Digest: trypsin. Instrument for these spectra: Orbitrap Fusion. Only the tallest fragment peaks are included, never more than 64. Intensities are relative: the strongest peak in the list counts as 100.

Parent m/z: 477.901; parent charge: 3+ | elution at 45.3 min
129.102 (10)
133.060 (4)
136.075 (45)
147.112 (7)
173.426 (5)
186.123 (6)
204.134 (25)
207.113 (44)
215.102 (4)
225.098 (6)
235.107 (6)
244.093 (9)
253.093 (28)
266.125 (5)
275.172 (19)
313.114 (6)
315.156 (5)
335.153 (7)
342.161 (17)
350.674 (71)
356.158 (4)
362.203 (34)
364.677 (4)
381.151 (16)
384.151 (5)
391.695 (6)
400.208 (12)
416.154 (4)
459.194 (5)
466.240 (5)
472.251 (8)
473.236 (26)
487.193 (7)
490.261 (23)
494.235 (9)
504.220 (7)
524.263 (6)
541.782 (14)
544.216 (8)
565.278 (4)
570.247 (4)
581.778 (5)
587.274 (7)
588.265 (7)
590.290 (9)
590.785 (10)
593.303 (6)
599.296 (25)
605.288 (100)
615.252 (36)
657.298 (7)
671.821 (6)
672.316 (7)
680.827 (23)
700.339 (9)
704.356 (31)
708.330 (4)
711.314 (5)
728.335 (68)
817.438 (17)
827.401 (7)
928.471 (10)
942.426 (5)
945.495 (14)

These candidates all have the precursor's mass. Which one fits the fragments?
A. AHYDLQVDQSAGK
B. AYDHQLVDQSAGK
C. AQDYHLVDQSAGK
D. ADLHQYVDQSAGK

Which one? B, AYDHQLVDQSAGK. The b and y ion matches total 14 for A, 18 for B, 14 for C and 13 for D.

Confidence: near certain
Assignments:
  129.102 y1-H2O
  136.075 immonium Y
  147.112 y1
  186.123 y2-H2O
  204.134 y2
  207.113 a2
  215.102 int VD
  225.098 int DH-CO
  235.107 b2
  244.093 int DQ
  253.093 int DH
  266.125 int HQ
  275.172 y3
  356.158 b6-NH3 2+
  362.203 y4
  381.151 int DHQ
  416.154 int YDH
  459.194 a4
  472.251 y5-H2O
  473.236 y5-NH3
  487.193 b4
  490.261 y5
  494.235 int DHQL
  541.782 y10 2+
  544.216 int YDHQ
  587.274 y6-H2O
  588.265 y6-NH3
  590.290 y11-H2O 2+
  590.785 y11-NH3 2+
  599.296 y11 2+
  605.288 y6
  615.252 b5
  671.821 y12-H2O 2+
  672.316 y12-NH3 2+
  680.827 y12 2+
  700.339 a6
  704.356 y7
  711.314 b6-NH3
  728.335 b6
  817.438 y8
  827.401 b7
  928.471 y9-NH3
  942.426 b8
  945.495 y9